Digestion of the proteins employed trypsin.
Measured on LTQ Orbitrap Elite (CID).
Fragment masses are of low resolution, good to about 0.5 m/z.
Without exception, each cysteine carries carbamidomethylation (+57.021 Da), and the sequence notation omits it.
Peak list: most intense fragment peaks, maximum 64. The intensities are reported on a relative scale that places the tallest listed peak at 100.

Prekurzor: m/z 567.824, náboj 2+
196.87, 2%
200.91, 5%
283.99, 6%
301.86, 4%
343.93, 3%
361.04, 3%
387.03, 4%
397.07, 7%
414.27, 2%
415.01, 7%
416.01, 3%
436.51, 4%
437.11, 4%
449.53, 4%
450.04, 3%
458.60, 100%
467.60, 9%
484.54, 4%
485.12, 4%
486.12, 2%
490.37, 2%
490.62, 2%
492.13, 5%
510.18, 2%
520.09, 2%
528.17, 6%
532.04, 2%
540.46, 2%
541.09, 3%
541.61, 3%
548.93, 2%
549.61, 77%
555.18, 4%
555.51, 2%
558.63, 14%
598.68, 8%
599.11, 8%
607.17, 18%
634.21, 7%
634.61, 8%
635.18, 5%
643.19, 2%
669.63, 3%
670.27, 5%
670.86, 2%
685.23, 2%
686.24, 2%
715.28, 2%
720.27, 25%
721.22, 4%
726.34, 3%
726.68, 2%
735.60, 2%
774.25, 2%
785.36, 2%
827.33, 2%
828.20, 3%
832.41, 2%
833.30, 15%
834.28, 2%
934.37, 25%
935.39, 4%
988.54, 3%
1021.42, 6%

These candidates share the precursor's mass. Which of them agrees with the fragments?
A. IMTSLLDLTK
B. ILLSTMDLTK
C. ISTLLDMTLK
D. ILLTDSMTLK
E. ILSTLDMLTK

Option C, ISTLLDMTLK.

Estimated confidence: 99%
Labelled peaks:
y8-H2O(2+)	458.60
y8	934.37
y6	720.27
y5	607.17
y7	833.30
parent-H2O(2+)	558.63
y8(2+)	467.60
b4-H2O	397.07
y9	1021.42
b3-H2O	283.99
b5	528.17
b2	200.91
y4	492.13
y8+i	935.39
y6+i	721.22
a4	387.03
y3	361.04
b9	988.54
y7+i	834.28
b6	643.19
b7	774.25
b5-H2O	510.18